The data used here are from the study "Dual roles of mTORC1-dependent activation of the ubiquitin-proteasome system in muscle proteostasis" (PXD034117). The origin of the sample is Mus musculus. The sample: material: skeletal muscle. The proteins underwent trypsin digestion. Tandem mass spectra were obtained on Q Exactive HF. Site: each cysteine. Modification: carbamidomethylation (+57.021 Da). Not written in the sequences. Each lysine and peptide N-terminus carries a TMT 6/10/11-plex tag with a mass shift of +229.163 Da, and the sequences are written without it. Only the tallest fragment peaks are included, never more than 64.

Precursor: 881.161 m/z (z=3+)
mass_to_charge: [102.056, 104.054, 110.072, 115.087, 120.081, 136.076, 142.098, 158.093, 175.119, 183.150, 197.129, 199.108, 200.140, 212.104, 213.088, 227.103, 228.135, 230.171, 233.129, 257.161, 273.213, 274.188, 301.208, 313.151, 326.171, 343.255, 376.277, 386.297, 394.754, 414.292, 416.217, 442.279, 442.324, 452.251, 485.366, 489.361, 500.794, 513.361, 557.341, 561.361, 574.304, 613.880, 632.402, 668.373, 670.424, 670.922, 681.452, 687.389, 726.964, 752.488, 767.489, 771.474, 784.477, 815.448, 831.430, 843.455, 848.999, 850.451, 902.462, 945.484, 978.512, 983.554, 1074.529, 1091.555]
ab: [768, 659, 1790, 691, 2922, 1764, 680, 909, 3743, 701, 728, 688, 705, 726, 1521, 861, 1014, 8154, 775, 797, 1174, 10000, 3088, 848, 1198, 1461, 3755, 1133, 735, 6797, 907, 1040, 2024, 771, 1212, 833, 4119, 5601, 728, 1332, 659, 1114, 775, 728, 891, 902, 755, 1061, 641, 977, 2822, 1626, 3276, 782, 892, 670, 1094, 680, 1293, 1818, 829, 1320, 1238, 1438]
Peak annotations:
m/z 175.119: y1 +R
m/z 274.188: y2 +V
m/z 945.484: y8
m/z 1074.529: y9 +E
m/z 301.208: b1 +A
m/z 414.292: b2 +L
m/z 561.361: b3 +F
m/z 632.402: b4 +A
m/z 394.754: b5(2+) +R
m/z 500.794: b7(2+) +PD
m/z 557.341: b8(2+) +L
m/z 613.880: b9(2+) +L
m/z 670.424: b10(2+) +L
m/z 726.964: b11(2+) +L
m/z 784.477: b12(2+) +D
m/z 848.999: b13(2+) +E
m/z 158.093: y1-NH3
m/z 257.161: y2-NH3
m/z 771.474: b5-NH3
m/z 983.554: b7-NH3
m/z 273.213: a1
m/z 386.297: a2
m/z 199.108: PT internal
m/z 213.088: PD internal
m/z 227.103: EP internal
m/z 313.151: PTN internal
m/z 326.171: PDL internal
m/z 102.056: imm. E
m/z 104.054: imm. M
m/z 120.081: imm. F
m/z 230.171: tag ion
m/z 670.922: b10(2+) 13C
Possible peptides:
  ALFARPDLLLLDEPTNMLDVR 99%
Theoretical neutral mass: 2640.4512 Da
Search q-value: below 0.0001
Protein match: ATP-binding cassette sub-family F member 3 (Abcf3, Q8K268)
Neutral mass: 2640.461 Da
Apparently also in the isolation window: ENTLYQFQVSAMNIAGLGAPSTVSECFK (4+, m/z 880.95): y1 376.277, b3 574.304, b4 687.389, b5 850.451, b6 978.512